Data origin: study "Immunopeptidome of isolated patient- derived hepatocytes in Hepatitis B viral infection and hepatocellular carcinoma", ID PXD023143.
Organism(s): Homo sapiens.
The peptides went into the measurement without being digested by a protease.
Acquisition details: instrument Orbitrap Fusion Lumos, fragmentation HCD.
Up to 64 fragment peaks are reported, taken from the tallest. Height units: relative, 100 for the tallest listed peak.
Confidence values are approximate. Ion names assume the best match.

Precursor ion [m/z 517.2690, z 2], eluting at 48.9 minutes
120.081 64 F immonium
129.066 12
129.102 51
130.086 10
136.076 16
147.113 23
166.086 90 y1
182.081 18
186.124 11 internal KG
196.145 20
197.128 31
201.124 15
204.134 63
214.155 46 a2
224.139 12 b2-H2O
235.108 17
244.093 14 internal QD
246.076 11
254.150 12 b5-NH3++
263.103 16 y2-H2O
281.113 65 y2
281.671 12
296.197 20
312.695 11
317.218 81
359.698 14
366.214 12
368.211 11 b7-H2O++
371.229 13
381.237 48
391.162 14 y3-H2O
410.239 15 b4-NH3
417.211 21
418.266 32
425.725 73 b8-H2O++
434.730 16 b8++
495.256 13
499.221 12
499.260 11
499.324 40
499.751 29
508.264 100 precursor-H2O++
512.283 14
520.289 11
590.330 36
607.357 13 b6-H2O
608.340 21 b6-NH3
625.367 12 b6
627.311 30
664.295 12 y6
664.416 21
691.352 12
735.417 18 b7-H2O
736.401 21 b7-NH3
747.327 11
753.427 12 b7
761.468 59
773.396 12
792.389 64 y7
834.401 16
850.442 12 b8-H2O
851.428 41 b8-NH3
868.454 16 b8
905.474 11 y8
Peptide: QIKGPTQDF (99%)
Mass error: -0.5 ppm
Matched intensity: 48%
Cleavages seen: 6 of 8
Protein's organism: Homo sapiens